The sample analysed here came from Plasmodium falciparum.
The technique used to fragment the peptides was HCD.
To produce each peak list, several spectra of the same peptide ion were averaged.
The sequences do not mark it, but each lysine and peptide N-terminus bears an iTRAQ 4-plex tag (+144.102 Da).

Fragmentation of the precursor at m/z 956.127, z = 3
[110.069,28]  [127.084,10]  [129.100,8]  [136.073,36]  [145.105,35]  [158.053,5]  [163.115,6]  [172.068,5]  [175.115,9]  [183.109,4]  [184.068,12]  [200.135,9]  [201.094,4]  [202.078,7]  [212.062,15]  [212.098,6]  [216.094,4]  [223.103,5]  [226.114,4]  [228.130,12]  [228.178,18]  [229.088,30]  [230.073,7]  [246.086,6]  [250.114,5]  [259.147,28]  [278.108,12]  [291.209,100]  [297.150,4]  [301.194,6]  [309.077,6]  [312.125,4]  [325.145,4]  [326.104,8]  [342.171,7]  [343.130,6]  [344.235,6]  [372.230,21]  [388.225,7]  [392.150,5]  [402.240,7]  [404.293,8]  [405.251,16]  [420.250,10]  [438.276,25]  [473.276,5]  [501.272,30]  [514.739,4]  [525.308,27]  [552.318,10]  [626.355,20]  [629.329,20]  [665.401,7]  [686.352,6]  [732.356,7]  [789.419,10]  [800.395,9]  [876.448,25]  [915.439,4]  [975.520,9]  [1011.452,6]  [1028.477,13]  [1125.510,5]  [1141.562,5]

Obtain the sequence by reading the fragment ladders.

The 3+ precursor at m/z 956.127 corresponds to a neutral mass of 2865.359 Da.

Here is the y series, read from the C-terminus and starting from water plus a proton (19.018):
y1 291.209: +272.191 = K(+144.10)
y2 438.276: +147.067 = F
y3 525.308: +87.032 = S
y4 626.355: +101.047 = T
y5 789.419: +163.064 = Y
y6 876.448: +87.029 = S
y7 975.520: +99.072 = V
Last y ion to MH+: 1890.85 = a stretch that the mass alone does not identify

b fragments, read from the N-terminus, starting with one proton (1.007):
b1 259.147: +258.140 = N with the terminal +144.10
b2 372.230: +113.083 = L/I
b3 501.272: +129.042 = E
b4 629.329: +128.057 = Q
b5 686.352: +57.023 = G
b6 800.395: +114.043 = N
b8 1028.477: +228.082 = perhaps M + P, or N + N (order unknown)
b9 1141.562: +113.085 = L/I

Joining the ladders at b 1141.562 and y 975.520: 750.29 = a stretch that the mass alone does not identify

Together the steps give NLEQGN(228.082 Da)L(750.29 Da)VSYTSFK, with each open stretch written as its mass. I and L are not distinguished.

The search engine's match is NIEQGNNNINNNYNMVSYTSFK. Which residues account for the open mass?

228.082: NN, 228.086 by calculation
750.29: NNNYNM, 750.276 by calculation
Its calculated mass is 2865.360 Da, and the precursor gives 2865.359.

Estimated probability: 0.99
Peak assignments:
136.073 imm(Y)
145.105 whole tag
172.068 int(GN)
200.135 int(NI-CO)
201.094 int(NN-CO)
228.130 int(NI)
229.088 int(NN)
246.086 int(NM)
250.114 int(NY-CO)
259.147 b1
278.108 int(NY)
291.209 y1
342.171 int(NNI)
343.130 int(NNN)
344.235 a2
372.230 b2
392.150 int(NNY)
438.276 y2
473.276 a3
501.272 b3
525.308 y3
626.355 y4
629.329 b4
686.352 b5
789.419 y5
800.395 b6
876.448 y6
975.520 y7
1011.452 b8-NH3
1028.477 b8
1141.562 b9